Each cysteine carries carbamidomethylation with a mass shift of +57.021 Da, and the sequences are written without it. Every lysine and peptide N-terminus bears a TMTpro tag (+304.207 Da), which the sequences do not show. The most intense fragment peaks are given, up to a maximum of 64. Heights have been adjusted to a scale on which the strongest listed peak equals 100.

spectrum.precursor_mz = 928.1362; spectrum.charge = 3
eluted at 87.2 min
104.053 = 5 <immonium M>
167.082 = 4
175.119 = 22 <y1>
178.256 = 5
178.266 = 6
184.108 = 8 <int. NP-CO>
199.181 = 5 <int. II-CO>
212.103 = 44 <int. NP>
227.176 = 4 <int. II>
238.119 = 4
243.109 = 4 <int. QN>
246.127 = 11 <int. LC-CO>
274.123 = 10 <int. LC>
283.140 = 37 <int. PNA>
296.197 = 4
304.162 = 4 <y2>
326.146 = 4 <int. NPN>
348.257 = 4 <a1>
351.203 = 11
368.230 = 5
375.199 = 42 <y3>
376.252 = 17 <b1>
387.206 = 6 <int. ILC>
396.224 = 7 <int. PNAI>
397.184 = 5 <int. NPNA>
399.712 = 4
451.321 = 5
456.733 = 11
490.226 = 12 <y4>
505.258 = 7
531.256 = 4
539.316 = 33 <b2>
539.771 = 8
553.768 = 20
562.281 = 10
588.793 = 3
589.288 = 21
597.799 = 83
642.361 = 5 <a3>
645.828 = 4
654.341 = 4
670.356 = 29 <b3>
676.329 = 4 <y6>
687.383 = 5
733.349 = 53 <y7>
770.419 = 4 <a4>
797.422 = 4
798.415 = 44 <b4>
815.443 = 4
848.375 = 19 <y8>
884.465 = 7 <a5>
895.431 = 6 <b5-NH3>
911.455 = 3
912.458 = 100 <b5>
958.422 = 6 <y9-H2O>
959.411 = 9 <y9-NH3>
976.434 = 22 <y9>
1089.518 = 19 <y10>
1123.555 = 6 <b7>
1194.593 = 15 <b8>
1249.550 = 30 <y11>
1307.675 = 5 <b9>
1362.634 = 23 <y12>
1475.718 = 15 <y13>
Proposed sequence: AYMQNPNAIILCIQDGSVDAER, very high
Mods: only the fixed ones
Error: +4.2 ppm
Explained intensity: 75%
Bonds covered: 19 of 21
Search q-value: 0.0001
Measured neutral mass: 2781.387 Da
Order taken from the database: P6-N7, S17-V18

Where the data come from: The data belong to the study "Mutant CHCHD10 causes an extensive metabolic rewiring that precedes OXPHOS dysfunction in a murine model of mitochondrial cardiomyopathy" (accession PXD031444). organism=Mus musculus. Conditions of this sample: material: heart. The protein sample was treated with trypsin for digestion. Precursors were fragmented using HCD; instrument: Orbitrap Fusion Lumos.